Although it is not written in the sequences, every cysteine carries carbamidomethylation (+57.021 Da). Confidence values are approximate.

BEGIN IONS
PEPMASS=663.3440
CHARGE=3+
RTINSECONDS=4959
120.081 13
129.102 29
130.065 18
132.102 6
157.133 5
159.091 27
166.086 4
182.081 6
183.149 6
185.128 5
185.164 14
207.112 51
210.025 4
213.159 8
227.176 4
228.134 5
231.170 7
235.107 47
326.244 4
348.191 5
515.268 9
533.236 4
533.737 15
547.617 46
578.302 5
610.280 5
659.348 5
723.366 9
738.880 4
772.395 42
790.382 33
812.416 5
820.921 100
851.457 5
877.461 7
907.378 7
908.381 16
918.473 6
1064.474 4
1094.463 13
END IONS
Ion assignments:
120.08,imm(F)
166.09,y1
207.11,a2
235.11,b2
348.19,b3
547.62,y14+++
578.30,y4
610.28,PPEASQ internal
659.35,y11++
772.40,y13++
790.38,y6
820.92,y14++
877.46,y15++
918.47,y7
Assignment: SFLPPEASQLKPDRQQF
Certainty: high, 99%
Other contenders: n/a
PTMs: none; Molecular formula: C90H138N24O27; Matched intensity: 60%; Protein match: Heterogeneous nuclear ribonucleoprotein U-like protein 1 (HNRNPUL1, Q9BUJ2); Species: Homo sapiens; Neutral mass: 1987.010 Da; Termini: one end was not made by the enzyme; Order not shown by the fragments: S1-F2, P5-E6, A7-L10, P12-D13, R14-Q16

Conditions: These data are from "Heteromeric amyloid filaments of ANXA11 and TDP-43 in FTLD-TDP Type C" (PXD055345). Sample origin: Homo sapiens. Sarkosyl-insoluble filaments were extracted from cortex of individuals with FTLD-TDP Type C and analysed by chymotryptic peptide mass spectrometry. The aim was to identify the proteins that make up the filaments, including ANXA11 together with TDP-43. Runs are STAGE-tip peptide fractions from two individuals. Recorded for this sample: material: prefrontal cortex, sarkosyl-insoluble filament extract; clinical group: FTLD-TDP type C; extract: sarkosyl-insoluble, chymotrypsin digest; fraction: 1. The enzyme used for digestion was chymotrypsin. The instrument in this experiment was Q Exactive Plus; ions were fragmented by HCD.